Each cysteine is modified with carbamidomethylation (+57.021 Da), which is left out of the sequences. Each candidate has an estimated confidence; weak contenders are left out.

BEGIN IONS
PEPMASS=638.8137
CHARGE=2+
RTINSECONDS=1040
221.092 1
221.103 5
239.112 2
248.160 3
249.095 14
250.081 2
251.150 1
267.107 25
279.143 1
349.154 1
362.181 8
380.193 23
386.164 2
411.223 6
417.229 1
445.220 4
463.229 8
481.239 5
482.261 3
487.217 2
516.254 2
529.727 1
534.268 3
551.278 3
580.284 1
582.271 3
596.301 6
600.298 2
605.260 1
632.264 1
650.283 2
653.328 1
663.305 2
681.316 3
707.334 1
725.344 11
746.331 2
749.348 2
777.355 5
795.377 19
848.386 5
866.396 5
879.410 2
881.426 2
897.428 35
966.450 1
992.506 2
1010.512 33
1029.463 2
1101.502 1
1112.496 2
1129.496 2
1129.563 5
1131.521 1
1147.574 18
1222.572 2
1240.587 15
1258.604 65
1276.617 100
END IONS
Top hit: EHLTAENAYTK
Chance of being right: 0.99
Chemical formula: C55H85N15O20
Monoisotopic mass: 1275.6095 Da
Error: +2.6 ppm
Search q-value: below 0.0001
Protein match: Protease II PtrB (ptrB, A0A0H3C724)
Position in protein: 85-95
Measured neutral mass: 1275.613 Da
Order not fixed by the main ion series: T10-K11
Fragment matches:
y2	248.160
y3	411.223
y4	482.261
y5	596.301
y6	725.344
y8	897.428
y9	1010.512
y10	1147.574
b2	267.107
b3	380.193
b4	481.239
b6	681.316
b8	866.396
b9	1029.463
y6-H2O	707.334
y8-H2O	879.410
y9-H2O	992.506
y10-H2O	1129.563
b2-H2O	249.095
b3-H2O	362.181
b4-H2O	463.229
b5-H2O	534.268
b6-H2O	663.305
b7-H2O	777.355
b8-H2O	848.386
b10-H2O	1112.496
a2	239.112
parent	1276.617
internal-HL	251.150
internal-AENA	386.164

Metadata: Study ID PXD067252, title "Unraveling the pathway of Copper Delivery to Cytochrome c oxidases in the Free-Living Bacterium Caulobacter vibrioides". The sample derives from Caulobacter vibrioides NA1000. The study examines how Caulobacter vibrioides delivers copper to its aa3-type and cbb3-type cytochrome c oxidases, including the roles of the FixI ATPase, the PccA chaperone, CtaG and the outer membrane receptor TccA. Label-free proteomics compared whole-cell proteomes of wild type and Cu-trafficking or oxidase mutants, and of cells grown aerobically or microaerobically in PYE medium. The sample: strain: NA1000; material: whole cells. The peptides result from digestion with trypsin. The instrument used was timsTOF Pro.